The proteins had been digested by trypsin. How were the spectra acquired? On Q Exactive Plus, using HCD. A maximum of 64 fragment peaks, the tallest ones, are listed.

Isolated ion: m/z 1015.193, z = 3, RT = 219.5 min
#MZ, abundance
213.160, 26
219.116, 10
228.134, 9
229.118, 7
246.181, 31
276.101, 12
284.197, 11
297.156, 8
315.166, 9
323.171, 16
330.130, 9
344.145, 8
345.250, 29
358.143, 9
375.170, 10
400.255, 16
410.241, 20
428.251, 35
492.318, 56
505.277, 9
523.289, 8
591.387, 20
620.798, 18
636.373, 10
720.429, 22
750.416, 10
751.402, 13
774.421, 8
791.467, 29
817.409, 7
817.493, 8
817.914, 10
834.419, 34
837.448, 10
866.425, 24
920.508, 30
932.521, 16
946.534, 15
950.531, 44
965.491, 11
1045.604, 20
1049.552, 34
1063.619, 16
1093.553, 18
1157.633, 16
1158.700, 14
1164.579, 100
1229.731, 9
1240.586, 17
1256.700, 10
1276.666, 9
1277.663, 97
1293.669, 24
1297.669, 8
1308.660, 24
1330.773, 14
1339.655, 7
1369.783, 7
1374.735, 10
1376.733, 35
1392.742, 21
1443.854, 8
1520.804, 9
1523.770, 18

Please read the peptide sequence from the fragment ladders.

A precursor at m/z 1015.193 with charge 3+ means a neutral mass of 3042.557 Da.

y series, read from the C-terminus, beginning at water plus a proton (19.018):
y2 246.181: +227.163 = tentatively K + V, order unknown
y3 345.250: +99.069 = V
y4 492.318: +147.068 = F
y5 591.387: +99.069 = V
y6 720.429: +129.042 = E
y7 791.467: +71.038 = A
y8 920.508: +129.041 = E
y9 1049.552: +129.044 = E
y10 1164.579: +115.027 = D
y11 1277.663: +113.084 = L/I
y12 1376.733: +99.070 = V
y13 1523.770: +147.037 = M(+15.99)
MH+ - last y ion: 1519.79 = an unresolved gap

b ladder, starting at 1.007 for a proton, read from the N-terminus:
b2 213.160: +212.153 = tentatively L/I + V, order unknown
b3 284.197: +71.037 = A
b5 428.251: +144.054 = tentatively G + S, order unknown
b? 750.416: +322.165 = an unresolved gap
b? 837.448: +87.032 = S
b? 950.531: +113.083 = L/I
b? 1063.619: +113.088 = L/I
b? 1293.669: +230.050 = tentatively D + D
b? 1392.742: +99.073 = V
b? 1520.804: +128.062 = Q

Together the steps give [212.153]A[144.054][322.165]SLL[230.050]VQM(+15.99)VLDEEAEVFV[227.163], with each open stretch written as its mass. Any L could be I.

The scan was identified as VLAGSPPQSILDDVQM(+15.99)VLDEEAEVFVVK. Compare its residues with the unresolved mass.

212.153: VL, 212.152 by calculation
144.054: GS, 144.053 by calculation
322.165: PPQ, 322.164 by calculation
230.050: DD, 230.054 by calculation
227.163: VK, 227.163 by calculation
The peptide's calculated mass is 3042.547 Da.

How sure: 0.99
Matched peaks: 246.181 [y2]; 345.250 [y3]; 492.318 [y4]; 591.387 [y5]; 720.429 [y6]; 791.467 [y7]; 920.508 [y8]; 1049.552 [y9]; 1164.579 [y10]; 1277.663 [y11]; 1376.733 [y12]; 1523.770 [y13]; 1308.660 [y23^2+]; 213.160 [b2]; 284.197 [b3]; 428.251 [b5]; 750.416 [b8]; 837.448 [b9]; 950.531 [b10]; 1063.619 [b11]; 1293.669 [b13]; 1392.742 [b14]; 1520.804 [b15]; 817.409 [y14-H2O^2+]; 1276.666 [y23-CH4SO^2+]; 410.241 [b5-H2O]; 932.521 [b10-H2O]; 1045.604 [b11-H2O]; 1374.735 [b14-H2O]; 400.255 [a5]; 228.134 [VQ internal]; 229.118 [LD internal]; 276.101 [QM(+15.99) internal]; 323.171 [PPQ internal]; 330.130 [DDV internal]; 344.145 [LDD internal]; 375.170 [VQM(+15.99) internal]; 523.289 [PPQSI internal]; 636.373 [PPQSIL internal]; 817.914 [y14-H2O^2+ isotope]
Likely co-fragmented peptide: SASIDILTAIVEFSPLVVR (2+), giving 817.493 [y7]; 946.534 [y8]; 1229.731 [y11]; 1330.773 [y12]; 1443.854 [y13]